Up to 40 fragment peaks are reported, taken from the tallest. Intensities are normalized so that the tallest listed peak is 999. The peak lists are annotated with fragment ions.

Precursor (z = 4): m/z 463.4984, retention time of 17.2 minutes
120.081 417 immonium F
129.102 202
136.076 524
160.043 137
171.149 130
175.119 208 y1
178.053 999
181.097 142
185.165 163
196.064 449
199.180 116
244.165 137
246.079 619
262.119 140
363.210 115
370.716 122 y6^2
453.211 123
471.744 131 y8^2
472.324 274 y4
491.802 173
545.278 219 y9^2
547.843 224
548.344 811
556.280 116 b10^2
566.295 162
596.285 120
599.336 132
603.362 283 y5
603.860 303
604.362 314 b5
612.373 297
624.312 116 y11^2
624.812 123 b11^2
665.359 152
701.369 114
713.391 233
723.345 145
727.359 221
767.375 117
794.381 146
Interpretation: KRFTAGTFSDHMALLR (probable, 90%)
Theoretical neutral mass: 1849.9621 Da | Error: +1.3 ppm | Explained intensity: 24% | Backbone bonds with an ion: 7 of 15 | Species: Mus musculus | Measured neutral mass: 1849.964 Da | Stretches of unproven order: K1-A5, G6-T7, S9-D10, A13-L15

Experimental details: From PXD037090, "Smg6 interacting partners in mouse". The sample is from Mus musculus. The study asks how the NMD endonuclease SMG6 acts in male germ cells and whether it links to the chromatoid body and the piRNA pathway. Testis lysates from adult mice were immunoprecipitated with anti-SMG6, anti-SMG7 or rabbit IgG control, and the bound proteins were identified by mass spectrometry. Conditions of this sample: material: chromatoid body from testis; genotype: Smg6 germ-cell conditional knockout (Ngn3-Cre); extract: DDX4 immunoprecipitation (chromatoid body isolation). Cleaved with trypsin. Spectra were acquired by HCD fragmentation; the instrument was LTQ Orbitrap Elite.